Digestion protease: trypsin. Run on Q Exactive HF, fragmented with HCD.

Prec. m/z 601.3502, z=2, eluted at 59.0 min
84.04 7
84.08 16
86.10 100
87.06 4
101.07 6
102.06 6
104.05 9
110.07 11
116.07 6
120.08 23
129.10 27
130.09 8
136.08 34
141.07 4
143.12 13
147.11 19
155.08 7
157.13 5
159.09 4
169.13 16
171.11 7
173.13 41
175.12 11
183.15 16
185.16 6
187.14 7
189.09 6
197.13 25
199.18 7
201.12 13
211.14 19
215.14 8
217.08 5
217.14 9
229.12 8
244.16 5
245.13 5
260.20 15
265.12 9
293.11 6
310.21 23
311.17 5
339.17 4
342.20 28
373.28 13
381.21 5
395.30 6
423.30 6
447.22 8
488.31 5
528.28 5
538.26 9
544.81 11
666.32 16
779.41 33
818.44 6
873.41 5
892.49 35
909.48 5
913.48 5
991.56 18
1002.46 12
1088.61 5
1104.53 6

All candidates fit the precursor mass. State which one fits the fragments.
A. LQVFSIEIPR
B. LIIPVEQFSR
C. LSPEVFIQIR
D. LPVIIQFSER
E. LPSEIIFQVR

D, sequence LPVIIQFSER. Number of matched b and y ions: 3 for A, 4 for B, 4 for C, 11 for D and 5 for E.

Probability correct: 99%
What each peak is:
ion	m/z
y1	175.12
y4	538.26
y5	666.32
y6	779.41
y7	892.49
y8	991.56
y9	1088.61
y9^2	544.81
b2	211.14
b3	310.21
b4	423.30
a2	183.15
a4	395.30
E-H2O immonium	84.04
L/I immonium	86.10
Q immonium	101.07
E immonium	102.06
F immonium	120.08